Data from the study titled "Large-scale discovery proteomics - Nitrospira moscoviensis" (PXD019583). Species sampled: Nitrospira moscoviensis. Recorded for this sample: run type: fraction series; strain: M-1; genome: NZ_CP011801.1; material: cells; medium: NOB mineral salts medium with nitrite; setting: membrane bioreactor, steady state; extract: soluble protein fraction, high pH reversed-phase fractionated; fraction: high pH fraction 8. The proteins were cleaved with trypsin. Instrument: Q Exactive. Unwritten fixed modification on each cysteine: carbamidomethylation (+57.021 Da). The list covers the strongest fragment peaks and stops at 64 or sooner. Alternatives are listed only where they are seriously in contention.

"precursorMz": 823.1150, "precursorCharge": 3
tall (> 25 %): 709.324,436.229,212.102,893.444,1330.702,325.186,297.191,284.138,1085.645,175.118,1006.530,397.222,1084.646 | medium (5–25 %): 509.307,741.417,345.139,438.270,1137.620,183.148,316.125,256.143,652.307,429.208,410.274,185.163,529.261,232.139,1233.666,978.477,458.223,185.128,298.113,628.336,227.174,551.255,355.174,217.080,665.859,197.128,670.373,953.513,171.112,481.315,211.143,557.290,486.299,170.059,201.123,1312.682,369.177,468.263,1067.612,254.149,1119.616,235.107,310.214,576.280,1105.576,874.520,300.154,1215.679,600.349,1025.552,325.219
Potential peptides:
#1 LVSEQIAPWLPGGLLALGTDGFGR, probability 99%
Modified residues: none; Calculated mass: 2466.3271 Da; Explained intensity: 70%; Backbone bonds with an ion: 14 of 23; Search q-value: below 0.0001; Source protein: Pyruvate dehydrogenase E1 component (pdhA, A0A0K2GIK6); Location: 813-836; Protein's organism: Nitrospira moscoviensis; Neutral mass: 2466.323 Da
Peak annotations: y7 709.324, y4 436.229, internal PGG 212.102, y9 893.444, y14 1330.702, internal LPGG 325.186, internal PW 284.138, y1 175.118, y10 1006.530, internal PWL 397.222, internal PGGLLA 509.307, b7 741.417, internal SEQ 345.139, internal PGGLL 438.270, b10 1137.620, internal LP-28 183.148, internal PW-28 256.143, y6 652.307, a2 185.163, y2 232.139, y13 1233.666, internal SEQI 458.223, internal IA 185.128, internal LL 227.174, y5 551.255, internal APW 355.174, internal SE 217.080, y14^2 665.859, b6 670.373, internal GL 171.112, internal LP 211.143, b5 557.290, y14-18 1312.682, y11 1119.616